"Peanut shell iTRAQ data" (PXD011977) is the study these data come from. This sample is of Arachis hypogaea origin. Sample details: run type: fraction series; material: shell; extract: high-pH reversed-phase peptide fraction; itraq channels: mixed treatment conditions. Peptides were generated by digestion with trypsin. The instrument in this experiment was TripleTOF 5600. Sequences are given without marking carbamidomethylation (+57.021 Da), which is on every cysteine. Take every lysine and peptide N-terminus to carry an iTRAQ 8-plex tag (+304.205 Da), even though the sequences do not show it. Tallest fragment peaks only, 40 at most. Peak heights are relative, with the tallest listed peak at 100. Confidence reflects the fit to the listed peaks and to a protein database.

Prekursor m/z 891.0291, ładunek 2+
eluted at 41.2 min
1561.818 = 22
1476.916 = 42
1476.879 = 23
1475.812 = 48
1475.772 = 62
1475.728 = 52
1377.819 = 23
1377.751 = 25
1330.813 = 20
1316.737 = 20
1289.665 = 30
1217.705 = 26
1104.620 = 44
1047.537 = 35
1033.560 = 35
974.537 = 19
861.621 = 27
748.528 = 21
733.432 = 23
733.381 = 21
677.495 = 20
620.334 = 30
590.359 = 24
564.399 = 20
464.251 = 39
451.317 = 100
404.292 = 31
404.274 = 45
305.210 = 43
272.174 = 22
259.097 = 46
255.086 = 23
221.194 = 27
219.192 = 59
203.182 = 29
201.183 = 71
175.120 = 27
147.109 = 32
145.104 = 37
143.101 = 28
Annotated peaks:
451.317  y1 +K
564.399  y2 +I
677.495  y3 +L
748.528  y4 +A
861.621  y5 +I
1377.819  y10
404.274  b1 +V
590.359  b3 +GE
1033.560  b7
1104.620  b8 +A
1217.705  b9 +L
Proposed sequence: VGEGSWIALIK
Chance of being right: 90%
Runners-up: -
Formula: C69[13C]14H137N19[15N]2O21
Explained intensity: 28%
Bond coverage: 7 of 10
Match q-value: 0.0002
Measured neutral mass: 1780.044 Da
Stretches of unproven order: G2-E3, G4-W6